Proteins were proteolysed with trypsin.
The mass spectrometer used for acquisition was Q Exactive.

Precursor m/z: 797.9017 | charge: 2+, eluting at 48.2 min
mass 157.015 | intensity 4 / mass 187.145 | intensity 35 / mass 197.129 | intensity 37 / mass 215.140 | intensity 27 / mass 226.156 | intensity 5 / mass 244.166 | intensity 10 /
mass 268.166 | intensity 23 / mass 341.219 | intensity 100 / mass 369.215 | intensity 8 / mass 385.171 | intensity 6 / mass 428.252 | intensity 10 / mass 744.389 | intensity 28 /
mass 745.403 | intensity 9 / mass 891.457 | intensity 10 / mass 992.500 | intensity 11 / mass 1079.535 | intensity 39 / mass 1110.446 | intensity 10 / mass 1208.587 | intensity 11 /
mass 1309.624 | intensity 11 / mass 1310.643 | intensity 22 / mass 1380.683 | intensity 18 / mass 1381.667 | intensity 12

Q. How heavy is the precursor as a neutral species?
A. 1593.789 Da, which is the difference m/z − 1.00728 multiplied by 2.

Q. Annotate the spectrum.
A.
- 341.219: y3+
- 1079.535: y10+
- 197.129: b2-H2O+
- 187.145: a2+
- 744.389: y7+
- 215.140: b2+
- 268.166: b3-H2O+
- 1380.683: y13+
- 992.500: y9+
- 1309.624: y12+
- 1208.587: y11+
- 428.252: y4+
- 891.457: y8+
- 244.166: y2+
- 369.215: b4-H2O+
- 226.156: y2-H2O+

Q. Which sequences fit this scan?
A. ITATESTFSQTSPPK
ID confidence: high
Also possible: none close